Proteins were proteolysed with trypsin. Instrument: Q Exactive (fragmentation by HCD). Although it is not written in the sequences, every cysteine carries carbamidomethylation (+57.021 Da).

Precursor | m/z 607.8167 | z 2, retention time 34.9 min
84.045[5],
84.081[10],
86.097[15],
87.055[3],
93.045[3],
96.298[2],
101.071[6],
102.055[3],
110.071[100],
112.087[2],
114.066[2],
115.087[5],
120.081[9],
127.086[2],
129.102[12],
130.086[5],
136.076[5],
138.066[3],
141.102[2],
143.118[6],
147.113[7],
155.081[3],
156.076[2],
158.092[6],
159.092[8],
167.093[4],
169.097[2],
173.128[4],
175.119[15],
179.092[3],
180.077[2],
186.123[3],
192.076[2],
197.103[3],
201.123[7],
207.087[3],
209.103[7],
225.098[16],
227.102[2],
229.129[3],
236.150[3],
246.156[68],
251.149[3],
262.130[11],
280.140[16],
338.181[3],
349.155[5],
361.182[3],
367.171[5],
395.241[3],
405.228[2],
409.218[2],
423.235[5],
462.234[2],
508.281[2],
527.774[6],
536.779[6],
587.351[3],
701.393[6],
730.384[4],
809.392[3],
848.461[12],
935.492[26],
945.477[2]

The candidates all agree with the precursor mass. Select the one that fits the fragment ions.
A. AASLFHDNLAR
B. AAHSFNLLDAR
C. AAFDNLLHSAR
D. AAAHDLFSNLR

Answer: B
b and y ions matched to peaks: 3 for A, 10 for B, 3 for C and 2 for D.

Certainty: very strong, 99%
Explained peaks:
mz,ion
175.119,y1
246.156,y2
361.182,y3
587.351,y5
701.393,y6
848.461,y7
935.492,y8
536.779,y9++
280.140,b3
367.171,b4
158.092,y1-NH3
229.129,y2-NH3
527.774,y9-H2O++
262.130,b3-H2O
115.087,a2
197.103,int(HS-CO)
207.087,int(HS-H2O)
209.103,int(AH)
225.098,int(HS)
462.234,int(SFNL)
86.097,L/I immonium
87.055,N immonium
110.071,H immonium
112.087,R-NH3 immonium
120.081,F immonium